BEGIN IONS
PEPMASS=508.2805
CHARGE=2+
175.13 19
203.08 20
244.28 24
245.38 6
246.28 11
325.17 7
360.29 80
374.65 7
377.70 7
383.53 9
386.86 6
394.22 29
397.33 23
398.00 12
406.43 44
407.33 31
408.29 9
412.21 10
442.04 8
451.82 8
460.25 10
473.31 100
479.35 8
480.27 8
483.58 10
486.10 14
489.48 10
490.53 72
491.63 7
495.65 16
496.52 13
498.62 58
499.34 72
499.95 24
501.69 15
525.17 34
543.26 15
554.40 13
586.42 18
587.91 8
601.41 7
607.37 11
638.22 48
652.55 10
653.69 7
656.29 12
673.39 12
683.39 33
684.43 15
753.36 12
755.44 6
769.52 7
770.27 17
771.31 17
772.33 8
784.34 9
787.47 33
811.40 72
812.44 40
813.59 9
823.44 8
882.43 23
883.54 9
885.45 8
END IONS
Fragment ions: 175.13 -> y1, 246.28 -> y2, 325.17 -> b3-H2O, 360.29 -> y3, 394.22 -> y7 2+, 412.21 -> b4-H2O, 473.31 -> y4, 499.34 -> parent-H2O 2+, 543.26 -> b5, 586.42 -> y5, 656.29 -> b6, 673.39 -> y6, 753.36 -> b7-NH3, 769.52 -> y7-H2O, 787.47 -> y7, 823.44 -> b8-H2O
Likeliest peptide: EVNSLINAR
Reliability: 99%
Modified residues: none; Elemental formula: C42H74N14O15; Calculated mass: 1014.5458 Da; Share of listed intensity explained: 34%; Precursor neutral mass: 1014.546 Da

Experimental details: The study covers Bathymodiolus thermophilus and Bathymodiolus azoricus. Experimental condition: material: gill tissue. Enzyme: trypsin. The fragment scans are low resolution (about ±0.5 m/z).